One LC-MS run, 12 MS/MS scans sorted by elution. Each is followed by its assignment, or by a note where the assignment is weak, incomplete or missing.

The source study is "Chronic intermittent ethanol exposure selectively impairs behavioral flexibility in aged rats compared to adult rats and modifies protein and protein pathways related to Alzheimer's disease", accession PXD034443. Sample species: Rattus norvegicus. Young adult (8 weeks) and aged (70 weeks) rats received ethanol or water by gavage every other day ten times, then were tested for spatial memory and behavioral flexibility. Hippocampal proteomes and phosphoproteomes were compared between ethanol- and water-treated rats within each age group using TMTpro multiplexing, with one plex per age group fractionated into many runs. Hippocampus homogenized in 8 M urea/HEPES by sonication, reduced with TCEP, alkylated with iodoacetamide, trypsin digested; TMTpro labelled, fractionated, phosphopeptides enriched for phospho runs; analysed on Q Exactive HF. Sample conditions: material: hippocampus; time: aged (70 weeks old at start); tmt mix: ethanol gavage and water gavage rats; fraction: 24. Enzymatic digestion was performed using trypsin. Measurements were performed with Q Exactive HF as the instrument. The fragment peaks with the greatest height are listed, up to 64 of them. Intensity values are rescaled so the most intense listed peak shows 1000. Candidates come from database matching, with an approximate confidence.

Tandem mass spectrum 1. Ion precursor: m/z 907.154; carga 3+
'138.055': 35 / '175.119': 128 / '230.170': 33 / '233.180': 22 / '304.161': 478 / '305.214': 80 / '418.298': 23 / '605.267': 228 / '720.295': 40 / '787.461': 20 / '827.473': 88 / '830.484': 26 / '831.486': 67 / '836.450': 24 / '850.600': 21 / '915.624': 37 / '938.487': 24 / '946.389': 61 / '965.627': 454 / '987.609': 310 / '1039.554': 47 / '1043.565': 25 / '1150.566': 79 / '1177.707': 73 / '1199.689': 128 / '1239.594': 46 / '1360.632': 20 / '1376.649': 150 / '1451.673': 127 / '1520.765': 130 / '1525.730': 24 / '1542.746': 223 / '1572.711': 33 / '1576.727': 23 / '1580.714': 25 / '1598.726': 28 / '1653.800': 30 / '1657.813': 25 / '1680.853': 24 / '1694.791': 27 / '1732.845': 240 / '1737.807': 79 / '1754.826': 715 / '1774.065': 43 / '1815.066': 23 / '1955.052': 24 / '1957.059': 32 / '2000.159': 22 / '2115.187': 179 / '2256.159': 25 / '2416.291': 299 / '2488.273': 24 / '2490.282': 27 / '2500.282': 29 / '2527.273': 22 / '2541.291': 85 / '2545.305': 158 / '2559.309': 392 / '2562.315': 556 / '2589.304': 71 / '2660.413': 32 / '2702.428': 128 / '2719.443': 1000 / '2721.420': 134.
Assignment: [TMTpro]-IK[TMTpro]DPDAAK[TMTpro]PEDWDER, carrying a sodium ion in place of a proton (+21.982 Da) at an undetermined site
Match probability: 0.90
Close rivals: n/a
What each peak is: {"y1": 175.119, "y2": 304.161, "cleaved tag": 305.214, "b1": 418.298, "y4": 605.267, "y5": 720.295, "b2": 850.600, "y7": 946.389, "b3": 965.627, "b5": 1199.689, "y10": 1520.765, "y12-NH3": 1737.807, "y12": 1754.826, "b8": 1774.065, "b10": 2000.159, "b11": 2115.187, "b13": 2416.291, "precursor": 2719.443}

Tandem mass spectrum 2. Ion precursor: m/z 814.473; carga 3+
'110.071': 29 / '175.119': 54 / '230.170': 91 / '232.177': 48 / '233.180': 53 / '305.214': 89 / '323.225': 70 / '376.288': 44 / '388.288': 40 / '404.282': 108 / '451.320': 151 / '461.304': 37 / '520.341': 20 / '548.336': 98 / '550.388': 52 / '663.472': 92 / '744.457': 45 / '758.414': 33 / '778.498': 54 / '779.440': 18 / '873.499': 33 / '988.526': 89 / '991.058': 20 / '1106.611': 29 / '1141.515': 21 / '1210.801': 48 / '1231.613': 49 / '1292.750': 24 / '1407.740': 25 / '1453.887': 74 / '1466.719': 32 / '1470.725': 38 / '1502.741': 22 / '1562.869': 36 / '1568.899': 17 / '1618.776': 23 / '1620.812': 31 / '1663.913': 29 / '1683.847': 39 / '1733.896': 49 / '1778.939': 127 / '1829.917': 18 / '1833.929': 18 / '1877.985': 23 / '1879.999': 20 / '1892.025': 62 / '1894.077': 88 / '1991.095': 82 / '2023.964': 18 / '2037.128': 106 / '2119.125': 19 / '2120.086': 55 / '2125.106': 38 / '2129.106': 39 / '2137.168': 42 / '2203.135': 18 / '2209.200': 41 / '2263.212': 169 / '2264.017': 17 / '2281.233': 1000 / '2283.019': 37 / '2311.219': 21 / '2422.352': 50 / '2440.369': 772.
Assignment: [TMTpro]-VGSPVEDNEK[TMTpro]DLVK[TMTpro]
Match probability: 0.99
Close rivals: n/a
What each peak is: {"cleaved tag": 305.214, "a1": 376.288, "b1": 404.282, "y1": 451.320, "b2": 461.304, "a3": 520.341, "b3": 548.336, "y2": 550.388, "y3": 663.472, "b5": 744.457, "y4": 778.498, "b6": 873.499, "b7": 988.526, "y12²⁺": 991.058, "y5": 1210.801, "b9": 1231.613, "y7": 1453.887, "y8": 1568.899, "b10": 1663.913, "b11": 1778.939, "b12": 1892.025, "y11": 1894.077, "b13": 1991.095}

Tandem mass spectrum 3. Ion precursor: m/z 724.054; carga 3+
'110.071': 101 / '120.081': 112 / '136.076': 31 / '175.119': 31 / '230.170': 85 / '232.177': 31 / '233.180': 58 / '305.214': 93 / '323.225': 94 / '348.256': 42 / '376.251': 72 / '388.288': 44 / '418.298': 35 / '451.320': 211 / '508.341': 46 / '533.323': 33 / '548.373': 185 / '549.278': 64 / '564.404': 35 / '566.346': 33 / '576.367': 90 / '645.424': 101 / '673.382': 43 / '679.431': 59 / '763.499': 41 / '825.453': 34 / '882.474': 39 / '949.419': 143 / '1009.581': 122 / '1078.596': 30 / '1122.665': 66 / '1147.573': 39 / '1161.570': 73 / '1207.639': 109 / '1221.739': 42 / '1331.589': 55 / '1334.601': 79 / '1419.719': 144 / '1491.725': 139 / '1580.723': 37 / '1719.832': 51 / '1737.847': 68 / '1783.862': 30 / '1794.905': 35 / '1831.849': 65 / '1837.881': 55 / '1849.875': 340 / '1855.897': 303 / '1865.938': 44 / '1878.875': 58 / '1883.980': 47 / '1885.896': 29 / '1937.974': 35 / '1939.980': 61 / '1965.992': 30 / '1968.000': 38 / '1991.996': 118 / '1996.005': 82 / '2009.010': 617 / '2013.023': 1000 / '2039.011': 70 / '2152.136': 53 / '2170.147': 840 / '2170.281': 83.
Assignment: no reliable match

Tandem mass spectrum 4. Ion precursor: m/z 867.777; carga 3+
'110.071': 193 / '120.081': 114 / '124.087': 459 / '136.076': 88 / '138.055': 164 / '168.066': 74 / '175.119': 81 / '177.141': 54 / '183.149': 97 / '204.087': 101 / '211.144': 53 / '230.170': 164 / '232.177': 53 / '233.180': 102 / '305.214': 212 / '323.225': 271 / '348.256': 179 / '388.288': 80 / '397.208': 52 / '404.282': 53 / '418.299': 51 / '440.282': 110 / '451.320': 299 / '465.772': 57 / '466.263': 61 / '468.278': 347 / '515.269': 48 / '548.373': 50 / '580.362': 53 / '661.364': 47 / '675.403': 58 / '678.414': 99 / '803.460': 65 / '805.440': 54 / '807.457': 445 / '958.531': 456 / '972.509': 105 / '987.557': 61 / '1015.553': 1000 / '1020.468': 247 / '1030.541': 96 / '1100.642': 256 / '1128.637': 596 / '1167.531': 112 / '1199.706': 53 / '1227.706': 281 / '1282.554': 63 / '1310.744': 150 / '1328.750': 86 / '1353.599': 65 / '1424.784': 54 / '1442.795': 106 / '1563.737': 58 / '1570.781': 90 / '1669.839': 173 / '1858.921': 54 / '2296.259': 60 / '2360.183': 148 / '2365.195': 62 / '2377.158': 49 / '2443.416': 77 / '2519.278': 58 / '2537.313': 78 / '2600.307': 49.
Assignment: [TMTpro]-YPIEHGIITNWDDM[Dioxidation]EK[TMTpro]
Match probability: 0.60
Close rivals: [TMTpro]-YPIEHGIITNW[Dioxidation]DDMEK[TMTpro] [0.30]
What each peak is (best match): {"immonium H": 110.071, "immonium Y": 136.076, "cleaved tag": 305.214, "a1": 440.282, "y1": 451.320, "b1": 468.278, "y2": 580.362, "b3": 678.414, "b4": 807.457, "a8": 1199.706, "b8": 1227.706, "b9-H2O": 1310.744, "b9": 1328.750, "b10-H2O": 1424.784, "b10": 1442.795, "b13": 1858.921}

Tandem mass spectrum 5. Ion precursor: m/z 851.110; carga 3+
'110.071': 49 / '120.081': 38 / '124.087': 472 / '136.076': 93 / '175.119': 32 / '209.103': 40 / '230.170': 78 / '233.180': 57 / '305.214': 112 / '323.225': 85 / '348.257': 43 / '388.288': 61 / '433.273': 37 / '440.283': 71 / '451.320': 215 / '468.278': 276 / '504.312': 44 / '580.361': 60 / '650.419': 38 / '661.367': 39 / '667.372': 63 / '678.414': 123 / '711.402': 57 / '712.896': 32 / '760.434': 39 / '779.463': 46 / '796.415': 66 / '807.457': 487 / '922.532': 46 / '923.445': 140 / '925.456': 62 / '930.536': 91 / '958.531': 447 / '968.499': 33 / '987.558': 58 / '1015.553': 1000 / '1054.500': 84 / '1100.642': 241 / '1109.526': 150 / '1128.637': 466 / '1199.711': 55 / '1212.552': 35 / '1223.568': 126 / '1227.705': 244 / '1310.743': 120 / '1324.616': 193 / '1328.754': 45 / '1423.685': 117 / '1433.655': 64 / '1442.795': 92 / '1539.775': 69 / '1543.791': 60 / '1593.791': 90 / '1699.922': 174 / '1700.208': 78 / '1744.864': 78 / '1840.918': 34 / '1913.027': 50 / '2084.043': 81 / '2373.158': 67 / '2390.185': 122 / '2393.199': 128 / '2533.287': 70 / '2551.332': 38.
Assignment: [TMTpro]-YPIEHGIITNWD[Dehydrated]DMEK[TMTpro]
Match probability: 0.45
Close rivals: [TMTpro]-YPIEHGIITNWDD[Dehydrated]MEK[TMTpro] [0.45]
What each peak is (best match): {"immonium H": 110.071, "immonium Y": 136.076, "cleaved tag": 305.214, "a1": 440.283, "y1": 451.320, "b1": 468.278, "y2": 580.361, "a3": 650.419, "b3": 678.414, "y3": 711.402, "b10-H2O²⁺": 712.896, "a4": 779.463, "b4": 807.457, "y5": 923.445, "y6": 1109.526, "a8": 1199.711, "y7": 1223.568, "b8": 1227.705, "b9-H2O": 1310.743, "y8": 1324.616, "b9": 1328.754, "b10": 1442.795, "y12": 1744.864, "b13": 1840.918, "y15": 2084.043}

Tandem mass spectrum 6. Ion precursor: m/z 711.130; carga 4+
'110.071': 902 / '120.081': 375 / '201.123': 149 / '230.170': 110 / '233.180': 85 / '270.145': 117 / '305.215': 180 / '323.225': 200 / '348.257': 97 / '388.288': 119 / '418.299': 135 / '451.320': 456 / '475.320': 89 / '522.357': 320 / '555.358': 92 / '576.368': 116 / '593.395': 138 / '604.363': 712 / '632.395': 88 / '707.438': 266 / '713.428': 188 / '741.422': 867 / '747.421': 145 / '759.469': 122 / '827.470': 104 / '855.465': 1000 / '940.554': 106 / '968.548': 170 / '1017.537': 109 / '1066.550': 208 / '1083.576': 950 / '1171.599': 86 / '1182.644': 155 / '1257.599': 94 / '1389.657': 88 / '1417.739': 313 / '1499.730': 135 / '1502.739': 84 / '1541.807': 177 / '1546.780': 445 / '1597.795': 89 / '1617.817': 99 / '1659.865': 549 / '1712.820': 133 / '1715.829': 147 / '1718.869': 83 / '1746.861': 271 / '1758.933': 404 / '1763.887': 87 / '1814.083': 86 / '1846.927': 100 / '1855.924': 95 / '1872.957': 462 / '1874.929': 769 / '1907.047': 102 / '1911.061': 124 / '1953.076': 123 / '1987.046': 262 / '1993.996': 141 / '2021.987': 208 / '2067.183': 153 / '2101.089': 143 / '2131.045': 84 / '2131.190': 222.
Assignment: [TMTpro]-LGEHNIDVLEGNEQFINAAK[TMTpro] and a sodium ion in place of a proton (+21.982 Da), position not fixed by the fragments
Match probability: 0.90
Close rivals: n/a
What each peak is: {"immonium H": 110.071, "immonium F": 120.081, "cleaved tag": 305.215, "b1": 418.299, "y1": 451.320, "b2": 475.320, "y2": 522.357, "a3": 576.368, "y3": 593.395, "b3": 604.363, "y4": 707.438, "a4": 713.428, "b4": 741.422, "a5": 827.470, "b5": 855.465, "a6": 940.554, "b6": 968.548, "b7-NH3": 1066.550, "b7": 1083.576, "b8": 1182.644, "y11": 1546.780, "b12": 1617.817, "y12": 1659.865, "a13": 1718.869, "b13": 1746.861, "y13": 1758.933, "a14": 1846.927, "b14": 1874.929, "y15": 1987.046, "a15": 1993.996, "b15": 2021.987, "y16": 2101.089}

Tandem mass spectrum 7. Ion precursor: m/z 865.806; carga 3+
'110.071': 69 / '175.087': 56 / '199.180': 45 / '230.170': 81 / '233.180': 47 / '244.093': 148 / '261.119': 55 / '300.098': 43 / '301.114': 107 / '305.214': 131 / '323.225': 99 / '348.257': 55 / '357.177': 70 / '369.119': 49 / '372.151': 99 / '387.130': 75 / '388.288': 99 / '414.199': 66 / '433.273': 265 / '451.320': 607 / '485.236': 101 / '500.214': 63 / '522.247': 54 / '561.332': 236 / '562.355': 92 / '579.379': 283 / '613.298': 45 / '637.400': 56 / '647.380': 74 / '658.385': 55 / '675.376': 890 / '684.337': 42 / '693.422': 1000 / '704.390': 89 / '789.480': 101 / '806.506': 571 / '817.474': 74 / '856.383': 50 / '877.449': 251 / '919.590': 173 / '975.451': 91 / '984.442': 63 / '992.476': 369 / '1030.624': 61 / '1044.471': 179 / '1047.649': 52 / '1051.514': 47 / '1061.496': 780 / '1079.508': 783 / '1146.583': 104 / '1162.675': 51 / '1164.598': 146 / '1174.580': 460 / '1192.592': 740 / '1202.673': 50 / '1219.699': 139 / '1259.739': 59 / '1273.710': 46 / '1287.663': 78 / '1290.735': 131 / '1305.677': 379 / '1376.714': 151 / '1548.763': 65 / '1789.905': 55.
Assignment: [TMTpro]-QQNW[Oxidation]DSLIAGDQLINQK[TMTpro]
Match probability: 0.90
Close rivals: n/a
What each peak is: {"internal DQ": 244.093, "internal GDQ": 301.114, "cleaved tag": 305.214, "internal DQL": 357.177, "internal AGDQ": 372.151, "internal GDQL": 414.199, "b1": 433.273, "y1": 451.320, "b2": 561.332, "y2-NH3": 562.355, "y2": 579.379, "a3": 647.380, "b3": 675.376, "y3": 693.422, "y4-NH3": 789.480, "y4": 806.506, "b4": 877.449, "y5": 919.590, "b5-NH3": 975.451, "b5": 992.476, "y6-NH3": 1030.624, "y6": 1047.649, "a6": 1051.514, "b6-H2O": 1061.496, "b6": 1079.508, "y7": 1162.675, "a7": 1164.598, "b7-H2O": 1174.580, "b7": 1192.592, "y8-NH3": 1202.673, "y8": 1219.699, "y9-NH3": 1273.710, "b8-H2O": 1287.663, "y9": 1290.735, "b8": 1305.677, "b9": 1376.714, "b11": 1548.763, "b13": 1789.905}

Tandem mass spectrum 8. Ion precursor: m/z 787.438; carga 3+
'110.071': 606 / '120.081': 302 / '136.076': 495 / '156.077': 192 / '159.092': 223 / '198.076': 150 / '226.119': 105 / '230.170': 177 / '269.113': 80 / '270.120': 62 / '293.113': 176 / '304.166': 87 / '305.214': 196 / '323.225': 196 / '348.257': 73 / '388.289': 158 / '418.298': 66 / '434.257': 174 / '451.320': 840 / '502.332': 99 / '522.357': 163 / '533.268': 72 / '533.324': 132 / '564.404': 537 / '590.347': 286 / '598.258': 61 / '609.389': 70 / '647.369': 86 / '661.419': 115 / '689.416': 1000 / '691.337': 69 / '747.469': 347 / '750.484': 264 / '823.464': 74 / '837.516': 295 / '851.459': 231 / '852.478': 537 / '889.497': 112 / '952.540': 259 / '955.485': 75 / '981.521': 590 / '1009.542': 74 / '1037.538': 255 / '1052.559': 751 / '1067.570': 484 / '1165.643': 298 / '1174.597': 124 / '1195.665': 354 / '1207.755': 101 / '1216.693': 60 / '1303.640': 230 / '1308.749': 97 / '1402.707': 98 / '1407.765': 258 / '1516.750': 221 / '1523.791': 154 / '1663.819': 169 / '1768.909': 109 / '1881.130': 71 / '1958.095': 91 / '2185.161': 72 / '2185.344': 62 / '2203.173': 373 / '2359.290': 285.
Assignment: EVGVYEALK[TMTpro]DDSWLK[TMTpro]
Match probability: 0.90
Close rivals: n/a
What each peak is: {"immonium Y": 136.076, "immonium W": 159.092, "cleaved tag": 305.214, "y1": 451.320, "y2": 564.404, "b9²⁺": 647.369, "internal LK[TMTpro]D": 661.419, "y3": 750.484, "y4": 837.516, "y5": 952.540, "y6": 1067.570, "b11": 1523.791, "y11-H2O": 1958.095}

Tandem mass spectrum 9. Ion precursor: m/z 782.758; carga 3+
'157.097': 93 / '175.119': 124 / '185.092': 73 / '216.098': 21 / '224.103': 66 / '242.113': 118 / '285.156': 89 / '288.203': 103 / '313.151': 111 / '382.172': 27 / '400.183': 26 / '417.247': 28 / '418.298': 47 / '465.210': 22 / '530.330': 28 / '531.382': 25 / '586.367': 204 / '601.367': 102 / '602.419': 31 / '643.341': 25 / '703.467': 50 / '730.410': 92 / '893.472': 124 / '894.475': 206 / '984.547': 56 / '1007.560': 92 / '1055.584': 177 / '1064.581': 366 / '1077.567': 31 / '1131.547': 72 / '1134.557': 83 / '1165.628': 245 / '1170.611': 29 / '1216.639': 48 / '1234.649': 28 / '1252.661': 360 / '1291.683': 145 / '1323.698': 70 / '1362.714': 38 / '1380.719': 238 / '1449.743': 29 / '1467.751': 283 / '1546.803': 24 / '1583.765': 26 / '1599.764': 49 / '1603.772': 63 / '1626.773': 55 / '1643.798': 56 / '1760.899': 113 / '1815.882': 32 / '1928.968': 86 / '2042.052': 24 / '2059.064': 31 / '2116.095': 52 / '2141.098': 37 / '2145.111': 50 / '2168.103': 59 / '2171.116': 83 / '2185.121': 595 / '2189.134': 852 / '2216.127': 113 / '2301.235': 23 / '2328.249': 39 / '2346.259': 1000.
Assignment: [TMTpro]-ILATPPQEDAPSVDIANIR + a sodium ion in place of a proton (+21.982 Da) (site open)
Match probability: 0.90
Close rivals: n/a
What each peak is: {"y1": 175.119, "y2": 288.203, "b1": 418.298, "b2": 531.382, "y5": 586.367, "b3": 602.419, "b4": 703.467, "y9": 984.547, "y10": 1055.584, "y11": 1170.611, "b9": 1291.683, "b10": 1362.714, "b12": 1546.803, "y15-NH3": 1626.773, "y15": 1643.798, "b14": 1760.899, "y17": 1815.882, "y18": 1928.968, "b17-NH3": 2042.052, "b17": 2059.064, "precursor": 2346.259}

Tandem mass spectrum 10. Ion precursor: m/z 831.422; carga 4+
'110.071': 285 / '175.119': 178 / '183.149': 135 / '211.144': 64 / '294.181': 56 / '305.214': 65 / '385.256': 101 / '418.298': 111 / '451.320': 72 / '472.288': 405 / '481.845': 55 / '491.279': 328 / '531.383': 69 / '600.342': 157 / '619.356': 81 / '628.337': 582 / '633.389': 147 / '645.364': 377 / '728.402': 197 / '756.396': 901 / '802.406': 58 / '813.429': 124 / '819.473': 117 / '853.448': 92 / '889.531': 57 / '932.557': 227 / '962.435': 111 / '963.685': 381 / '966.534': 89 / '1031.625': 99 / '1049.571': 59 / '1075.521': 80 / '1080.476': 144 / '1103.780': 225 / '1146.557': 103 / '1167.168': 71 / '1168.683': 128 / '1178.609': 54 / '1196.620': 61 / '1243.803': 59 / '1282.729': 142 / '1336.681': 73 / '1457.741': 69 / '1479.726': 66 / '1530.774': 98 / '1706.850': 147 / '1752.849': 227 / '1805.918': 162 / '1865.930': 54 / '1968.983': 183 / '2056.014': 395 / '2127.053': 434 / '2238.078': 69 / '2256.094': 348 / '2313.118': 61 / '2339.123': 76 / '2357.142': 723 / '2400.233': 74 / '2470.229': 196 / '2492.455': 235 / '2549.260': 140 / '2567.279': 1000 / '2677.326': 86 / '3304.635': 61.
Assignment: no peptide assigned

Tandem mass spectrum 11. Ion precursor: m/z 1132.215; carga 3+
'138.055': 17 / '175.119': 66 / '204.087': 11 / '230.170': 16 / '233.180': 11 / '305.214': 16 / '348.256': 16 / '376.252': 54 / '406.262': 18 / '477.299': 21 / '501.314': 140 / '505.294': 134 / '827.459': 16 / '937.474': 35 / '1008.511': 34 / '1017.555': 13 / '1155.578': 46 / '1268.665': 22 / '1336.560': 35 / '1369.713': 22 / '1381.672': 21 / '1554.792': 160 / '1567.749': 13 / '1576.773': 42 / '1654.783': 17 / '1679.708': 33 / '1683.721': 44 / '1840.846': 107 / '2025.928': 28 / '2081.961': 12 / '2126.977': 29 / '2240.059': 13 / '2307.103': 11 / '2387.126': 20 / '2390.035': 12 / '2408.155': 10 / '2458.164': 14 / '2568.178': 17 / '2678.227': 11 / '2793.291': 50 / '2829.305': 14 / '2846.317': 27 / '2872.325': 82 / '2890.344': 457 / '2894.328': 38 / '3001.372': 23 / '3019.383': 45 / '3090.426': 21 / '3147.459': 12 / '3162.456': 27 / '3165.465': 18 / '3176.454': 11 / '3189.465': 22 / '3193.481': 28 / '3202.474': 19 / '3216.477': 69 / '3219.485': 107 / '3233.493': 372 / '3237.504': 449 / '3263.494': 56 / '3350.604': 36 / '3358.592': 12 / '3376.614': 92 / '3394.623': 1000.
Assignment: none found

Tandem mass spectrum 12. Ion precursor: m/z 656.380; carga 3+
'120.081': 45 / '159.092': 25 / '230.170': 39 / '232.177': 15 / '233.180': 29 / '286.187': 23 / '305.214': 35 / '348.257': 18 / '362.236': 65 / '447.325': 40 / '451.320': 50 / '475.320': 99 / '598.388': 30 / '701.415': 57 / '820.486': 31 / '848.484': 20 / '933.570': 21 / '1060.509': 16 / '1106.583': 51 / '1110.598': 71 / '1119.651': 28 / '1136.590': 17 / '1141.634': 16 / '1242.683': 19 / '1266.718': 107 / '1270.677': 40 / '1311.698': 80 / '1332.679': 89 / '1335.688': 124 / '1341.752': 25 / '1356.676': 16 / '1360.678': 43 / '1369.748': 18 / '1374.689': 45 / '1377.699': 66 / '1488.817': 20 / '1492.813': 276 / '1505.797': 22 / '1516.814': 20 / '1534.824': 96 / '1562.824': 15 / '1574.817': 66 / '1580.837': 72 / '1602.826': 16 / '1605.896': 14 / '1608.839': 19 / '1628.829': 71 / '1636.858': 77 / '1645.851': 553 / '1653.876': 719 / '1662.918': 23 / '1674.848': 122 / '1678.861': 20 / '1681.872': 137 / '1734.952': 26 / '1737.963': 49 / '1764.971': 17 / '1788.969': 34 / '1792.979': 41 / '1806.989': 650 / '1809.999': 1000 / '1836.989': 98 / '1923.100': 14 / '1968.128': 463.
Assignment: no peptide assigned